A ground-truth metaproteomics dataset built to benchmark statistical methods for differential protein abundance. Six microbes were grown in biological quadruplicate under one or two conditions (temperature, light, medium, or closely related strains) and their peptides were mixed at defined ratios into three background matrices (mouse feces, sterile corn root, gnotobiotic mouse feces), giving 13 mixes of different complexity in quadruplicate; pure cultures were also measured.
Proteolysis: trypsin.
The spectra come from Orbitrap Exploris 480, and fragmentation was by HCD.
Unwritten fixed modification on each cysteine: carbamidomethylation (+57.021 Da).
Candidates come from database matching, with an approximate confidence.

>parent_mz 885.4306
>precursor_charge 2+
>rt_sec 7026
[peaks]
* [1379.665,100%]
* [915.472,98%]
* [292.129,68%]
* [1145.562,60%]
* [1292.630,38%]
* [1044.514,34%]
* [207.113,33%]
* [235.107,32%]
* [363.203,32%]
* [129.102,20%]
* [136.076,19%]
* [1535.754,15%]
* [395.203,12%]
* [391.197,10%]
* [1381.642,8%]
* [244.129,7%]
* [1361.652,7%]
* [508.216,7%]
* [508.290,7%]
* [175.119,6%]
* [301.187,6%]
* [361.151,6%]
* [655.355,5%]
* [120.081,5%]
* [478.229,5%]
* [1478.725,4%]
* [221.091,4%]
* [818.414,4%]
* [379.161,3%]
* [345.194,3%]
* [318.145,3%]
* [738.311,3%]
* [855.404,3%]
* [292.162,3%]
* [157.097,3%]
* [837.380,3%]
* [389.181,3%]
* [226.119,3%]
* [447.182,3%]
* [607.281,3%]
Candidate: AYGVSFTEPYFLGYR (prob. 99%)
Modifications: none
Chemical formula: C86H116N18O23
Calculated mass: 1768.8461 Da
Precursor error: +0.3 ppm
Intensity explained: 93%
Bonds covered: 12 of 14
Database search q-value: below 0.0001
Precursor neutral mass: 1768.847 Da
Peak annotations:
imm. F 120.081
internal GV-CO 129.102
imm. Y 136.076
internal GV 157.097
y1 175.119
a2 207.113
internal YG 221.091
internal GVS-H2O 226.119
b2 235.107
internal GVS 244.129
b3 292.129
a4 363.203
b4 391.197
y3 395.203
b5 478.229
y4 508.290
b6-H2O 607.281
y5 655.355
y6 818.414
b8-H2O 837.380
y7 915.472
y8 1044.514
y9 1145.562
y10 1292.630
y11-H2O 1361.652
y11 1379.665
y12 1478.725
y13 1535.754